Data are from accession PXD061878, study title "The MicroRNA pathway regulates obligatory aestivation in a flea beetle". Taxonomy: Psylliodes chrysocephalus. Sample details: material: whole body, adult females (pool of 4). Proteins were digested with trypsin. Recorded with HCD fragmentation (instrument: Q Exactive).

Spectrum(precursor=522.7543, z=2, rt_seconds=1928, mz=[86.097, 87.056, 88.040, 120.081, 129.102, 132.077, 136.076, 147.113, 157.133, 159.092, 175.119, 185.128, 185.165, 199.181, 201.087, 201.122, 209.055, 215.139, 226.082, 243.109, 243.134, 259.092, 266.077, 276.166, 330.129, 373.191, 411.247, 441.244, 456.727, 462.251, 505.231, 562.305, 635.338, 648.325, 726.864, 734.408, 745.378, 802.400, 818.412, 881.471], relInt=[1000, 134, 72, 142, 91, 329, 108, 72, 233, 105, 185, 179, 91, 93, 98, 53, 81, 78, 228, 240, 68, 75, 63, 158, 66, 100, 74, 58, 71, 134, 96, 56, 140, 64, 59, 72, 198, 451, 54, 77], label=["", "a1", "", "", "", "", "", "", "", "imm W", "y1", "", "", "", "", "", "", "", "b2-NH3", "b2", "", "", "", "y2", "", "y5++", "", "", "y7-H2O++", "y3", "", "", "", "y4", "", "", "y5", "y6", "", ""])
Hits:
#1 NQGPWWTR (prob. 99%)
Mods: none; Chemical formula: C48H65N15O12; Monoisotopic mass: 1043.4937 Da; Share of listed intensity explained: 36%; Taxon: Psylliodes chrysocephalus; Order taken from the database: N1-Q2